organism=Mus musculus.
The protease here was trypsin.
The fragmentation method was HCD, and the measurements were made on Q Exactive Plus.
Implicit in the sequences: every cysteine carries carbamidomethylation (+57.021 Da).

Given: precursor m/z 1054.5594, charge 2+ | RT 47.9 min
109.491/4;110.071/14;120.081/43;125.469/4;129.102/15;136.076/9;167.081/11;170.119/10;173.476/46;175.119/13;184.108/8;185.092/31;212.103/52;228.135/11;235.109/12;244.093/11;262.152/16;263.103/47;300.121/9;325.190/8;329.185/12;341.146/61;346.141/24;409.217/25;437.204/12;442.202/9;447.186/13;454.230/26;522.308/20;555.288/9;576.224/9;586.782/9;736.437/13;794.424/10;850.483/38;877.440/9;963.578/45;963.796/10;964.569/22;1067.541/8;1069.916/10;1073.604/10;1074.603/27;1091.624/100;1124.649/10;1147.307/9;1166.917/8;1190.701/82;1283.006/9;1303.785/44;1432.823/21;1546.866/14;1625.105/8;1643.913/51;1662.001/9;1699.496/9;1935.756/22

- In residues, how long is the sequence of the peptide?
  Residue count: 17.

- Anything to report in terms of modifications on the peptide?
  Yes. Mods: hydroxyisobutyrylation on K13.

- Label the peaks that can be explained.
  {"175.119": "y1", "262.152": "y2", "409.217": "y3", "522.308": "y4", "736.437": "y5", "850.483": "y6", "963.578": "y7", "1091.624": "y8", "1190.701": "y9", "1303.785": "y10", "1432.823": "y11", "1546.866": "y12", "1643.913": "y13", "263.103": "b2", "1073.604": "y8-H2O", "1074.603": "y8-NH3", "346.141": "b3-H2O", "447.186": "b4-H2O", "235.109": "a2", "184.108": "internal-PN-CO", "212.103": "internal-PN", "228.135": "internal-VQ", "244.093": "internal-NE", "329.185": "internal-NK(hib)", "341.146": "internal-PNE", "454.230": "internal-PNEL", "120.081": "imm F"}

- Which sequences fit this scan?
  FDTTPNELVQLNK(hib)LFSR [good, 90%]

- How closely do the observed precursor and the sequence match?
  Calculation gives m/z 1054.5548, hence an error of +4.4 ppm.

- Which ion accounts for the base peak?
  m/z 1091.624 is labelled y8, which refers to the last 8 residues (QLNKLFSR), charge 1+.